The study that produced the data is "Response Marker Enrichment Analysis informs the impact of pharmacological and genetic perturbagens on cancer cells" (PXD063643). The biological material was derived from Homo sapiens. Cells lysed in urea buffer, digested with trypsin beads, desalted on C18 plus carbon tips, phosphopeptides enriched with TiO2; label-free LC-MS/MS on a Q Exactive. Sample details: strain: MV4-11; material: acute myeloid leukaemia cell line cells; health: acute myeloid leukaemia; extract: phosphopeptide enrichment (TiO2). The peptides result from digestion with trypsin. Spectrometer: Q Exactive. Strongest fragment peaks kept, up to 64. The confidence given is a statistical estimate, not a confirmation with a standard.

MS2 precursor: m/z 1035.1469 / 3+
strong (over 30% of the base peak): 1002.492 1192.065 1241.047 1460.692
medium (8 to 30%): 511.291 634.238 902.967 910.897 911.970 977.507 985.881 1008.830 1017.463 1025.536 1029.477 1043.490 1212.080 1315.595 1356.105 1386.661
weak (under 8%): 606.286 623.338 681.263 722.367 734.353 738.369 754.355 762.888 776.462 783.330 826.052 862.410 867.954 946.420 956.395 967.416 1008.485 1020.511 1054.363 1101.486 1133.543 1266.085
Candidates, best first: {"IRS[Phospho]EDEEDLGNARPSAPSTLFDFLESK": 0.90}
Theoretical neutral mass: 3102.4183 Da
Matched intensity: 56%
Organism: Homo sapiens
Measured neutral mass: 3102.419 Da
Order not fixed by the main ion series: I1-D5, E6-D8, L9-R13, P14-A16, P17-F21, F23-K27
Fragment ions:
623.338,y5
681.263,b5
734.353,b13-H3PO4++
738.369,y6
783.330,b13++
910.897,b16++
956.395,b8-H3PO4
1002.492,prec-H3PO4+++
1025.536,y19++
1029.477,prec-NH3+++
1054.363,b8
1101.486,b20-NH3++
1192.065,b22-H3PO4++
1212.080,y22++
1241.047,b22++
1386.661,b25-H3PO4++